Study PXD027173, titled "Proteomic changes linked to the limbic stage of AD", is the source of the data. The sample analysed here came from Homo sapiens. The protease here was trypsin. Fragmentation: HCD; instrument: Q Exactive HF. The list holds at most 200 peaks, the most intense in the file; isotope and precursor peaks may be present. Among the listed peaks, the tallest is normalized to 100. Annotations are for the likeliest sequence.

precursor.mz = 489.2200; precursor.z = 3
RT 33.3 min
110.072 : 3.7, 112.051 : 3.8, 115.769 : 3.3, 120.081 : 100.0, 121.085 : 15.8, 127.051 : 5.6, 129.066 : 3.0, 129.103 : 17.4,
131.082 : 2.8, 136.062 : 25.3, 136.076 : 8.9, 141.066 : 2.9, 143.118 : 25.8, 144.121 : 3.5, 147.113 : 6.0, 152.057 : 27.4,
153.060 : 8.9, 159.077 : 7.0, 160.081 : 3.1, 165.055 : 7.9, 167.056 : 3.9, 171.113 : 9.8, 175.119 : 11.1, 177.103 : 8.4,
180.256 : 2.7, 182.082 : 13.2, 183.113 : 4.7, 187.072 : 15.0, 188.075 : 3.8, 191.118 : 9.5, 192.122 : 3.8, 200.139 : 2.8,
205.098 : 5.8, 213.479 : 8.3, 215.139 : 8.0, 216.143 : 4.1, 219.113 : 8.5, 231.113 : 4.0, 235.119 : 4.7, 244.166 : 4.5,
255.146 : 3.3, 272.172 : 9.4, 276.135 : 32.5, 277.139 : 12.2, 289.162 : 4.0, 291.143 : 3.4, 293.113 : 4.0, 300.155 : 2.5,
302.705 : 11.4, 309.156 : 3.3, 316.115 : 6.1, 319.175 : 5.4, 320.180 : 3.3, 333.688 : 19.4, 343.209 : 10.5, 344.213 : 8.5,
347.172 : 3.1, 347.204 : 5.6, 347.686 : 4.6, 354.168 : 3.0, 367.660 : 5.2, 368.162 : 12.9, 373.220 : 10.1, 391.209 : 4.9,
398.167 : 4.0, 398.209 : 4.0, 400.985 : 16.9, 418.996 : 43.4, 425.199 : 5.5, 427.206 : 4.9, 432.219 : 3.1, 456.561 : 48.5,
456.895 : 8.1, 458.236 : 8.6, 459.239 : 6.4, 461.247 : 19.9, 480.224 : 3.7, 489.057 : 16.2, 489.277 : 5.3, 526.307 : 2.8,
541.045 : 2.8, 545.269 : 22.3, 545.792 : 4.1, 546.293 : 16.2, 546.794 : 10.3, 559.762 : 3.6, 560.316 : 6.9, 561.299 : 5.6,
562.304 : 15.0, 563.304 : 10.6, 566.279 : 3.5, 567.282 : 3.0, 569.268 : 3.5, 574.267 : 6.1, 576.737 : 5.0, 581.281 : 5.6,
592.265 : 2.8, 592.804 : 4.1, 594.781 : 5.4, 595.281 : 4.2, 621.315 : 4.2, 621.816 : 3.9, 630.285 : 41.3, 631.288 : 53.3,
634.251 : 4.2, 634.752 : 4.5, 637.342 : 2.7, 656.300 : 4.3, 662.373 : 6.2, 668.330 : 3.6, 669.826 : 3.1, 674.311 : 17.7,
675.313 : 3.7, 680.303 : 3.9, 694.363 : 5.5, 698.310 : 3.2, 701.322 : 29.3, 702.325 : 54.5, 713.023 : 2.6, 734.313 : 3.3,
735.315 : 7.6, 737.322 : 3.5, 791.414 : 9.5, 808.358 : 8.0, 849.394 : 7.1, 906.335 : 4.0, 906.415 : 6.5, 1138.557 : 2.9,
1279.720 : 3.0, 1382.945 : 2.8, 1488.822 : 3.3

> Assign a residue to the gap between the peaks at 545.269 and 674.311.
Gap 129.042: glutamate (E), residue mass 129.043.

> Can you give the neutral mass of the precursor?
1464.638 Da; that is (m/z − 1.00728) times 3.

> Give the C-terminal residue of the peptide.
The residue is arginine (R).

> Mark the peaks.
{"175.119": "y1+", "272.172": "y2+", "373.220": "y3+", "545.269": "y5+", "674.311": "y6+", "592.804": "y11++", "621.315": "y12++", "255.146": "y2-NH3+", "656.300": "y6-H2O+", "127.051": "b2-H3PO4+", "427.206": "b5-H3PO4+", "581.281": "b7-H3PO4+", "291.143": "b7-H3PO4++", "694.363": "b8-H3PO4+", "347.686": "b8-H3PO4++", "456.561": "parent-H3PO4+++", "456.895": "parent-H3PO4+++ isotope", "621.816": "y12++ isotope", "675.313": "y6+ isotope"}

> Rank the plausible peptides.
1. GS(+79.97)GSRPGIEGDTPR 0.99

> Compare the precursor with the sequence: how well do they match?
Since the calculated m/z is 489.2192, the error works out to +1.6 ppm.